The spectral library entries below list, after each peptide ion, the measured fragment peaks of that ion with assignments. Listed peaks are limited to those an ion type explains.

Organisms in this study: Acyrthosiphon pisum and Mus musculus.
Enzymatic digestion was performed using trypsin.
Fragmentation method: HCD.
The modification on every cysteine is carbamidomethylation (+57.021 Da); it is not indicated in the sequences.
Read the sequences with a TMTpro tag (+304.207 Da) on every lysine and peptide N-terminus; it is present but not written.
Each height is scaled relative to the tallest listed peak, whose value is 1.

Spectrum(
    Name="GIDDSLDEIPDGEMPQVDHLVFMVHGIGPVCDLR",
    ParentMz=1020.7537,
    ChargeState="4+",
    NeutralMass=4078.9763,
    msms={1149.561: (1.000, "b8"), 792.406: (0.868, "b5"), 288.203: (0.691, "y2"), 705.375: (0.576, "b4"), 986.510: (0.488, "y9"), 774.396: (0.432, "b5-H2O"), 816.404: (0.426, "y7"), 399.151: (0.388, "int(PDGE)"), 1123.570: (0.371, "y10"), 905.491: (0.355, "b6"), 245.077: (0.352, "int(DE)"), 1262.646: (0.299, "b9"), 590.348: (0.294, "b3"), 110.071: (0.268, "imm H"), 475.321: (0.236, "b2"), 1145.087: (0.183, "y20 2+"), 1501.750: (0.178, "y13 iso1"), 530.192: (0.161, "int(PDGEM)"), 175.119: (0.158, "y1"), 213.087: (0.148, "int(PD)"), 229.118: (0.138, "int(ID)"), 226.119: (0.138, "int(PQ)"), 270.109: (0.137, "int(PDG)"), 759.382: (0.131, "y6"), 1500.748: (0.131, "y13"), 440.214: (0.126, "int(PQVD)"), 690.358: (0.125, "int(PQVDHL)"), 1222.641: (0.120, "y11"), 929.489: (0.110, "y8"), 316.151: (0.109, "int(DSL)"), 1121.567: (0.105, "a8")}
)
Reliability: firm

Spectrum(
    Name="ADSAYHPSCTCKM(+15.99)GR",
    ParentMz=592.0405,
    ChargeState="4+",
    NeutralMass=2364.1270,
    msms={110.071: (1.000, "imm H"), 676.840: (0.587, "y9-CH4SO 2+"), 812.411: (0.508, "b5"), 649.348: (0.445, "b4"), 136.076: (0.278, "imm Y"), 708.839: (0.229, "y9 2+"), 784.416: (0.139, "a5"), 578.310: (0.114, "b3"), 491.278: (0.099, "b2"), 628.314: (0.082, "y8-CH4SO 2+"), 175.119: (0.068, "y1"), 576.290: (0.067, "precursor-CH4SO 4+ iso1"), 621.353: (0.064, "a4"), 660.313: (0.050, "y8 2+"), 235.119: (0.049, "int(HP)"), 475.239: (0.048, "b6 2+"), 576.040: (0.044, "precursor-CH4SO 4+"), 305.215: (0.040, "tag ion"), 949.471: (0.040, "b6"), 631.337: (0.035, "b4-H2O")}
)
Reliability: firm

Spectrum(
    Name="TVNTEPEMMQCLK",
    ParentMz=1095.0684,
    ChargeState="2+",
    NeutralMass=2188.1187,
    msms={849.464: (1.000, "b5"), 1341.673: (0.931, "y8 iso1"), 451.320: (0.693, "y1"), 406.262: (0.586, "b1"), 1340.670: (0.569, "y8"), 724.435: (0.438, "y3"), 619.374: (0.408, "b3"), 505.331: (0.364, "b2"), 720.421: (0.329, "b4"), 305.215: (0.317, "tag ion"), 564.404: (0.272, "y2"), 852.494: (0.263, "y4"), 821.469: (0.235, "a5"), 1075.560: (0.207, "b7"), 983.534: (0.202, "y5"), 1207.604: (0.178, "b8 iso1"), 1114.576: (0.162, "y6"), 831.453: (0.137, "b5-H2O"), 1206.600: (0.131, "b8"), 477.336: (0.111, "a2")}
)
Reliability: firm